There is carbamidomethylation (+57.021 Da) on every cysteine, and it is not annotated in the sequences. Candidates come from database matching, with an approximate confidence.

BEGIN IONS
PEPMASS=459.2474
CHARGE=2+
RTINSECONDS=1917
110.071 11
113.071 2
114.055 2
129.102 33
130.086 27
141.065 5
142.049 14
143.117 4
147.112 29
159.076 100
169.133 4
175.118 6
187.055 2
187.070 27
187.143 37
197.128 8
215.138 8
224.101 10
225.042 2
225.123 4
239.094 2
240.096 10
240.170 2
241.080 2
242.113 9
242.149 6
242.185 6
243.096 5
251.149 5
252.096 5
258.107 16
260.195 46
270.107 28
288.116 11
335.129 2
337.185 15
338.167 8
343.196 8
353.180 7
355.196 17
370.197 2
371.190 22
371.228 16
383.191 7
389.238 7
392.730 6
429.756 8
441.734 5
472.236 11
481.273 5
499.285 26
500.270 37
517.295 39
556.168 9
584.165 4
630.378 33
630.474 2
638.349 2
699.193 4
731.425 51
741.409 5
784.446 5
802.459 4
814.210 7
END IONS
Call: DATIQELK
P(correct): 99%
Runners-up: none close
PTMs: none | Theoretical neutral mass: 916.4866 Da | Bonds covered: 7 of 7 | Species: Homo sapiens
Peak annotations:
129.102 y_1-H2O
130.086 y_1-NH3
147.112 y_1
159.076 a_2
187.070 b_2
187.143 int TI-CO
197.128 int TI-H2O
215.138 int TI
240.096 int QE-H2O
242.149 int IQ
242.185 y_2-H2O
258.107 int QE
260.195 y_2
270.107 b_3-H2O
288.116 b_3
343.196 int TIQ
353.180 int IQE-H2O
371.190 int IQE
371.228 y_3-H2O
383.191 b_4-H2O
389.238 y_3
392.730 y_7-H2O 2+
472.236 int TIQE
499.285 y_4-H2O
500.270 y_4-NH3
517.295 y_4
630.378 y_5
731.425 y_6
784.446 y_7-H2O
802.459 y_7

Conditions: The origin of the sample is Homo sapiens. Protease for the digest: trypsin. Fragmentation: HCD.